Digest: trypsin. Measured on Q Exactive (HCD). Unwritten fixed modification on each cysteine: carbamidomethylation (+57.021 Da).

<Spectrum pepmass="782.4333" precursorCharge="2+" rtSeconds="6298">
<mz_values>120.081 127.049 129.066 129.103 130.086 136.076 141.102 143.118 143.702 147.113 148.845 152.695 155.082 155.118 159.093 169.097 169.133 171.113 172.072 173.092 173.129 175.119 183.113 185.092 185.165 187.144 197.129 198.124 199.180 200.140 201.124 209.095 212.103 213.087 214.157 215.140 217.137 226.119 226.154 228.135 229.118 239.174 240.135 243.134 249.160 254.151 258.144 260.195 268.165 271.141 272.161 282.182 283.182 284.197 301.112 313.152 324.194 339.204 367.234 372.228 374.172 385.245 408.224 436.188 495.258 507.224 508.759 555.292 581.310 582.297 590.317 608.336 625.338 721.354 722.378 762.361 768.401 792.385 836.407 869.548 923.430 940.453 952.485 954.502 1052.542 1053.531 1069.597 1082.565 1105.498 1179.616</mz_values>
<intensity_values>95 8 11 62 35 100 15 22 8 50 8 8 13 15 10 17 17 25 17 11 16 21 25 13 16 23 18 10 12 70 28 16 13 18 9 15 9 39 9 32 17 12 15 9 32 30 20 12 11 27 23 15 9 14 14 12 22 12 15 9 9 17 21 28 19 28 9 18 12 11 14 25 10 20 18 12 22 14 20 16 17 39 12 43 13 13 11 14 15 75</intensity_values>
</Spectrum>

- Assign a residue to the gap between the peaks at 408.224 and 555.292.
  Gap: 147.068 | Match: phenylalanine (F) | Residue mass: 147.068

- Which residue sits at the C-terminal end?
  K, that is, lysine.

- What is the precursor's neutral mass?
  With 1.00728 as the proton mass, (m/z − 1.00728) × 2 = 1562.852 Da.

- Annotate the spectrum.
  147.113 is y(1) +K, 408.224 is y(4) +GGF, 555.292 is y(5) +F, 768.401 is y(7) +NV, 954.502 is y(9) +SV, 1082.565 is y(10) +Q, 1179.616 is y(11) +P, 590.317 is y(11)++, 171.113 is b(2) +IG, 284.197 is b(3) +L, 385.245 is b(4) +T, 129.103 is y(1)-H2O, 130.086 is y(1)-NH3, 581.310 is y(11)-H2O++, 367.234 is b(4)-H2O, 143.118 is a(2), 254.151 is int. GLT-H2O, 272.161 is int. GLT, 313.152 is int. PQS, 120.081 is imm F

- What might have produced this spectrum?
  IGLTPQSVNVFGGFK
Confidence in the match: secure

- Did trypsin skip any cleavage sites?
  No.

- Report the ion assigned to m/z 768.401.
  The peak at m/z 768.401 is y(7): the last 7 residues (NVFGGFK), charge 1+.